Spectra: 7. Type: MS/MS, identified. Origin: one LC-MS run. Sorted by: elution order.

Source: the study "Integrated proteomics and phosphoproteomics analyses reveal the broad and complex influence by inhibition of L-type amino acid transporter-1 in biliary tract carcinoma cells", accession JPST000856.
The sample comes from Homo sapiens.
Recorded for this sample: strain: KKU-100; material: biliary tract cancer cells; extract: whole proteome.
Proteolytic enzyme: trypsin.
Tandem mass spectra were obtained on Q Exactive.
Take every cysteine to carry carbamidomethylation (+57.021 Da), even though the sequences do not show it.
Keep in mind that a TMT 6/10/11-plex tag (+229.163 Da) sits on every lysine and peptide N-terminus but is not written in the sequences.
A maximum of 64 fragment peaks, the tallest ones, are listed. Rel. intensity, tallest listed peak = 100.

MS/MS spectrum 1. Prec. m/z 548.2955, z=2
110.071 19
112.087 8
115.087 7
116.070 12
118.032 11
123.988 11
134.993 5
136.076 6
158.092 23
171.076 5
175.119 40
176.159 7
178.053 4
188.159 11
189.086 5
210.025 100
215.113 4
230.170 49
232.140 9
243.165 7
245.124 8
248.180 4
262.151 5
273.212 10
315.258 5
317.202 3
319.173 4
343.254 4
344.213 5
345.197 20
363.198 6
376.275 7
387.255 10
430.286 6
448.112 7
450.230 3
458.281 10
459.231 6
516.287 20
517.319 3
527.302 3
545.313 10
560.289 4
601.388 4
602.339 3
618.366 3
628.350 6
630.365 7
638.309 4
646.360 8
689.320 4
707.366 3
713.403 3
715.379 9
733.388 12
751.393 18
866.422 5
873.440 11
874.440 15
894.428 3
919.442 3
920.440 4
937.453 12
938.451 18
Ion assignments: y1 +R 175.12; y2 +S 262.15; y3 +T 363.20; y4 +S 450.23; y6 +ST 638.31; y7 +L 751.39; b1 +D 345.20; b2 +L 458.28; b3 +S 545.31; b4 +T 646.36; b5 +S 733.39; y1-NH3 158.09; y2-NH3 245.12; b3-H2O 527.30; b4-H2O 628.35; b5-H2O 715.38; a1 317.20; a2 430.29; a3 517.32; a4 618.37; imm R-NH3 112.09; intact tag 230.17
Best match: DLSTSTSR (99%)
Precursor error: -0.6 ppm
Cleavages seen: 7 of 7
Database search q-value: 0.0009

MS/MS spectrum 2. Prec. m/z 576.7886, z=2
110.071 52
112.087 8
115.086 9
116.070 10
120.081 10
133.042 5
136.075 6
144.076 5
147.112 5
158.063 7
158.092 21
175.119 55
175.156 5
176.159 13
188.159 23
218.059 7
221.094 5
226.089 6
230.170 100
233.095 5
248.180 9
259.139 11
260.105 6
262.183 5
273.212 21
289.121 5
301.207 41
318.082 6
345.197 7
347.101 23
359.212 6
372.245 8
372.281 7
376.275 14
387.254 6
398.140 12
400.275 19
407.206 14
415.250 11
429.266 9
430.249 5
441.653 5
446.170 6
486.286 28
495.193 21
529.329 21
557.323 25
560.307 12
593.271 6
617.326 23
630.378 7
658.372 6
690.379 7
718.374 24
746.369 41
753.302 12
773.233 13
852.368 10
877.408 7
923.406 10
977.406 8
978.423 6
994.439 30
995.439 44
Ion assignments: y1 +R 175.12; y3 +MT 407.21; y5 +GE 593.27; y6 +C 753.30; y7 +V 852.37; b1 +A 301.21; b2 +V 400.28; b3 +C 560.31; b4 +G 617.33; b5 +E 746.37; b6 +M 877.41; y1-NH3 158.09; y2-NH3 259.14; a1 273.21; a2 372.28; a5 718.37; int CGE 347.10; int VCGE 446.17; imm R-NH3 112.09; imm C(cam) 133.04; intact tag 230.17
Best match: AVCGEMTR (99%)
Precursor error: -0.3 ppm
Cleavages seen: 7 of 7
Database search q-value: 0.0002

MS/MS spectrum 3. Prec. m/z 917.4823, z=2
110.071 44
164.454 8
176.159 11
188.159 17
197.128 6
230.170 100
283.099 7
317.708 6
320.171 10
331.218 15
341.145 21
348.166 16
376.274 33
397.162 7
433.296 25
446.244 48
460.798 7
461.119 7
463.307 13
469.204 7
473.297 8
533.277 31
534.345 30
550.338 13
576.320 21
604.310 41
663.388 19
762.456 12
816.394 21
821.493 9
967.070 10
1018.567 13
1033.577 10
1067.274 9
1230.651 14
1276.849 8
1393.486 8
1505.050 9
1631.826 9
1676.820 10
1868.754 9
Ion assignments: y1 +K 376.27; y2 +G 433.30; y3 +T 534.35; y4 +E 663.39; y5 +V 762.46; y7 +QQ 1018.57; y9 +PD 1230.65; b1 +T 331.22; b2 +D 446.24; b3 +S 533.28; b4 +A 604.31; b6 +PD 816.39; a4 576.32; int PDQ 341.15; int PDQQ 469.20; intact tag 230.17
Best match: TDSAPDQQVETGK (99%)
Precursor error: -1.2 ppm
Cleavages seen: 10 of 12
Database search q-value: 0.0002

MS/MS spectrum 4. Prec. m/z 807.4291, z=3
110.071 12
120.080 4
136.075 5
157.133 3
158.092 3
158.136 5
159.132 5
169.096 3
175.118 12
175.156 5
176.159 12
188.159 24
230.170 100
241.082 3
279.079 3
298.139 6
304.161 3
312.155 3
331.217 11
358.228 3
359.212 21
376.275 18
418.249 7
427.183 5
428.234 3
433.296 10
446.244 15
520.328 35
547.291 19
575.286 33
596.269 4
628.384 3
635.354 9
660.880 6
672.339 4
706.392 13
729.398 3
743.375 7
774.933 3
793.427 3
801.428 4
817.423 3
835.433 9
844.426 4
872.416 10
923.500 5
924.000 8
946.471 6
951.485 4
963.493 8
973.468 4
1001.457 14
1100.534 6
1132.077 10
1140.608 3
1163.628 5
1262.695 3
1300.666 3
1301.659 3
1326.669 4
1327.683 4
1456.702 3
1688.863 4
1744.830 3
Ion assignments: y1 +K 376.28; y2 +G 433.30; y3 +S 520.33; y4 +D 635.35; y5 +A 706.39; y6 +E 835.43; y7 +Q 963.49; y8^2 +K 660.88; y10^2 +EV 774.93; y13^2 +PAE 923.50; b1 +E 359.21; b2 +S 446.24; b3 +E 575.29; b4 +P 672.34; b5 +A 743.38; b6 +E 872.42; b7 +E 1001.46; b8 +V 1100.53; b9^2 +K 729.40; b10^2 +Q 793.43; y6-H2O 817.42; y7-NH3 946.47; b2-H2O 428.23; a1 331.22; a2 418.25; a3 547.29; a6 844.43; a7 973.47; p-H2O^3 801.43; int PA 169.10; int EPA 298.14; int EPAE 427.18; intact tag 230.17; y13^2 isotope 924.00
Best match: ESEPAEEVKQEADSGK (99%)
Precursor error: -1.3 ppm
Cleavages seen: 15 of 15
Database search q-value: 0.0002

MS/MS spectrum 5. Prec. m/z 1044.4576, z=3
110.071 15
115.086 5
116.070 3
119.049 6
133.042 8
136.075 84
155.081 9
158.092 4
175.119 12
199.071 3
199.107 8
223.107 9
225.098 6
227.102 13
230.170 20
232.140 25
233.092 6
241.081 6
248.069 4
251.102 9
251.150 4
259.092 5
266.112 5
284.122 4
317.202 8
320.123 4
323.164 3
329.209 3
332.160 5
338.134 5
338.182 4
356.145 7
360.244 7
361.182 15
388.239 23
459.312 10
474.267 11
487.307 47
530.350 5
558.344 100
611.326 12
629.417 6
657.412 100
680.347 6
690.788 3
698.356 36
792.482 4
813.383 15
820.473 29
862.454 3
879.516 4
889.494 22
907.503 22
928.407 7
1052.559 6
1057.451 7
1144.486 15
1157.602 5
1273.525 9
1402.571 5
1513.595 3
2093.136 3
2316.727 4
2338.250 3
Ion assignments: y1 +R 175.12; y2 +G 232.14; y3 +E 361.18; y4 +L 474.27; y5 +H 611.33; y6 +S 698.36; y7 +D 813.38; y8 +D 928.41; y9 +E 1057.45; y10 +S 1144.49; y11 +E 1273.53; y12 +E 1402.57; b1 +S 317.20; b2 +A 388.24; b3 +V 487.31; b4 +A 558.34; b5 +V 657.41; b6 +Y 820.47; b7 +S 907.50; b9 +YS 1157.60; y1-NH3 158.09; y6-H2O 680.35; y13-H2O 1513.60; b7-H2O 889.49; b8-H2O 1052.56; a2 360.24; a3 459.31; a4 530.35; a5 629.42; a6 792.48; a7 879.52; int GP 155.08; int PE-CO 199.11; int YS-CO 223.11; int SH 225.10; int PE 227.10; int YS-H2O 233.09; int EE-H2O 241.08; int SC 248.07; int YS 251.10; int HL 251.15; int EE 259.09; int EGP-H2O 266.11; int EGP 284.12; int SYS-H2O 320.12; int SYS 338.13; int SHL 338.18; int PEE 356.15; imm H 110.07; imm C(cam) 133.04; imm Y 136.08; intact tag 230.17
Best match: SAVAVYSYSCEGPEEESEDDSHLEGR (99%)
Precursor error: -0.1 ppm
Cleavages seen: 20 of 25
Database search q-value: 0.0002

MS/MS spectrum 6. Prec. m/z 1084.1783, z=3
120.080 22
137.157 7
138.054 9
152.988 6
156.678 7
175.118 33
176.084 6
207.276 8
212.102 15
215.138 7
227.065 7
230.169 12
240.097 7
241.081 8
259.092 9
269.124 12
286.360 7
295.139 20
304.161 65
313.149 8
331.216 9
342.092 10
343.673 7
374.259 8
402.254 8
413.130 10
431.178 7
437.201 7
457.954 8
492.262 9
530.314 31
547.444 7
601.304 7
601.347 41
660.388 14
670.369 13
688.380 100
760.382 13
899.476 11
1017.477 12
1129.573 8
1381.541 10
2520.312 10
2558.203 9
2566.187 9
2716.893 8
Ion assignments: y1 +R 175.12; y2 +E 304.16; y6 760.38; y8 +QE 1017.48; b1 +T 331.22; b2 +A 402.25; b3 +Q 530.31; b4 +A 601.35; b5 +S 688.38; b7 +PN 899.48; b9 +TE 1129.57; b5-H2O 670.37; a2 374.26; a5 660.39; int PN 212.10; int EE-H2O 241.08; int EE 259.09; int PNT-H2O 295.14; int PNT 313.15; imm F 120.08; intact tag 230.17
Best match: TAQASPNTELDFGGAAGSDVDQEEIVDER (90%)
Precursor error: +0.6 ppm
Cleavages seen: 11 of 28
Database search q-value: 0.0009

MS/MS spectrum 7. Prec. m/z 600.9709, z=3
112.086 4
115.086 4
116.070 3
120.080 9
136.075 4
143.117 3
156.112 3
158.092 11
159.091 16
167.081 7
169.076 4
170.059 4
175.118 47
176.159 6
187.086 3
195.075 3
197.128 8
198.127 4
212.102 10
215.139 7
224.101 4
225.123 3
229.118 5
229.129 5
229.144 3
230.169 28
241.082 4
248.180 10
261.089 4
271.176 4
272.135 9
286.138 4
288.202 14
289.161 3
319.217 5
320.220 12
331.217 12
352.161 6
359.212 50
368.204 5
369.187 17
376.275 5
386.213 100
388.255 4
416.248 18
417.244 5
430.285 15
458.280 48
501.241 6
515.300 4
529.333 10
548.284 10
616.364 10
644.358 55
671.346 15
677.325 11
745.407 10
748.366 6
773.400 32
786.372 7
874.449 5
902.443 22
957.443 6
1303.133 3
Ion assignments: y1 +R 175.12; y2 +N 289.16; y3 +P 386.21; y4 +D 501.24; y6 +GL 671.35; y7 +D 786.37; b1 +E 359.21; b2 +V 458.28; b3 +W 644.36; b4 +E 773.40; b5 +E 902.44; y1-NH3 158.09; y2-NH3 272.14; y3-H2O 368.20; y3-NH3 369.19; a1 331.22; a2 430.29; a3 616.36; a4 745.41; a5 874.45; int PN 212.10; int LD 229.12; int LDG 286.14; imm R-NH3 112.09; imm W 159.09; intact tag 230.17
Best match: EVWEELDGLDPNR (99%)
Precursor error: +0.9 ppm
Cleavages seen: 11 of 12
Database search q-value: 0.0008